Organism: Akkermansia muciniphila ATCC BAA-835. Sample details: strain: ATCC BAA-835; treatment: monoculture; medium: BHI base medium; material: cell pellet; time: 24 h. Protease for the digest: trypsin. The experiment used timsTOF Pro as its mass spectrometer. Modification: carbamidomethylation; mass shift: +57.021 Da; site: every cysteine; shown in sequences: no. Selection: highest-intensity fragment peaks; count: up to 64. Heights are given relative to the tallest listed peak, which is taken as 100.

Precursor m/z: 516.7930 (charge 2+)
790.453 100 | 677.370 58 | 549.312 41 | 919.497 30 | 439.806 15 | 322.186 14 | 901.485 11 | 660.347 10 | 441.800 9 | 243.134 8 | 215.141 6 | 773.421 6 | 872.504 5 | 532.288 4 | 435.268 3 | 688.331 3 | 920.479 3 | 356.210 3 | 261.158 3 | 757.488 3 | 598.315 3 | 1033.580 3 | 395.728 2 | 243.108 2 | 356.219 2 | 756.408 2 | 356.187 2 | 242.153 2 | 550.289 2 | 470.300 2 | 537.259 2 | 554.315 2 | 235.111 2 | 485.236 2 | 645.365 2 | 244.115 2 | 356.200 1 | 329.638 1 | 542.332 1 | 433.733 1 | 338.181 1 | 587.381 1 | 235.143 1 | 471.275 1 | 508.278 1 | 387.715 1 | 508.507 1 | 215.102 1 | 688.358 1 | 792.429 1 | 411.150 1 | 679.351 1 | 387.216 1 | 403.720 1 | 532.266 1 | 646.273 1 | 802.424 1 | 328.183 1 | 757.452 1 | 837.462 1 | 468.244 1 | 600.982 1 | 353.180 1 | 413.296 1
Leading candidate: IELQNIFR (very high)
Mods: none
Elemental formula: C47H77N13O13
Theoretical neutral mass: 1031.5764 Da
Explained intensity: 76%
Bonds covered: 6 of 7
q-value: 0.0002
Protein: H(+)-transporting two-sector ATPase (Amuc_1132, B2UR73)
Protein positions: 94-101
Organism: Akkermansia muciniphila
Ions assigned: a2 (215.141); internal-QN (243.108); b2 (243.134); internal-IF (261.158); y2 (322.186); b3 (356.219); y6-17^2 (387.216); y6^2 (395.728); y3 (435.268); internal-ELQN (485.236); precursor-17^2 (508.278); y4-17 (532.288); y4 (549.312); b5 (598.315); y5-17 (660.347); y5 (677.370); y6-17 (773.421); y6 (790.453); y7-18 (901.485); y7 (919.497)